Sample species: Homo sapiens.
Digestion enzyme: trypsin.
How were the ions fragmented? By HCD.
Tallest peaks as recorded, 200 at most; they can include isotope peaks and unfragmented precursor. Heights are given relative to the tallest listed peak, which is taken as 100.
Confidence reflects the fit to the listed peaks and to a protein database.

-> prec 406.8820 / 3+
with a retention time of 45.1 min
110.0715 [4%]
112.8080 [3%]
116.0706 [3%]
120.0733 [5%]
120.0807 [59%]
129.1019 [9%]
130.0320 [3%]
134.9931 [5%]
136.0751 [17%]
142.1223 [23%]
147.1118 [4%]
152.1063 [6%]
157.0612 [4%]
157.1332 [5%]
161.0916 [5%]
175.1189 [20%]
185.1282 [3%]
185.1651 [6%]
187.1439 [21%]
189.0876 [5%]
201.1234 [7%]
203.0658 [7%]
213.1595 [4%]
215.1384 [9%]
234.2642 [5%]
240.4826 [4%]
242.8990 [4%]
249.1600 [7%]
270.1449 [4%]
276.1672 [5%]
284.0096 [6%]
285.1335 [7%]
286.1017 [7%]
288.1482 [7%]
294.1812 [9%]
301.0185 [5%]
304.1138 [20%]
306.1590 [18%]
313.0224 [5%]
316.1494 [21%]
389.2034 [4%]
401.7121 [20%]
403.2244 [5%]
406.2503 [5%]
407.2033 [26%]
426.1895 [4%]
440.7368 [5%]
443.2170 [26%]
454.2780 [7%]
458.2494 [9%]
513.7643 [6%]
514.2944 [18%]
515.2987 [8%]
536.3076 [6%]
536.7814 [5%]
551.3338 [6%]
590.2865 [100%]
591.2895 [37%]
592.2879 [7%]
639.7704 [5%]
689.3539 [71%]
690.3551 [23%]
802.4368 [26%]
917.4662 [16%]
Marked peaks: 110.0715 = immonium H, 120.0807 = immonium F, 161.0916 = TS-CO internal, 175.1189 = y1, 185.1651 = LV-CO internal, 187.1439 = a2, 189.0876 = TS internal, 203.0658 = SD internal, 213.1595 = LV internal, 215.1384 = b2, 285.1335 = FH internal, 286.1017 = TSD-H2O internal, 288.1482 = y2-H2O, 304.1138 = TSD internal, 306.1590 = y2, 316.1494 = SDL internal, 426.1895 = y3-NH3, 443.2170 = y3, 590.2865 = y4, 591.2895 = y4 isotope, 592.2879 = y4 2nd isotope, 689.3539 = y5, 690.3551 = y5 isotope, 802.4368 = y6, 917.4662 = y7
Putative peptide: LTSDLVFHMR
Estimated probability: 0.99
Modifications: none
Formula: C54H87N15O15S
Intensity explained: 65%
Precursor neutral mass: 1217.624 Da
Order taken from the database: L1-T2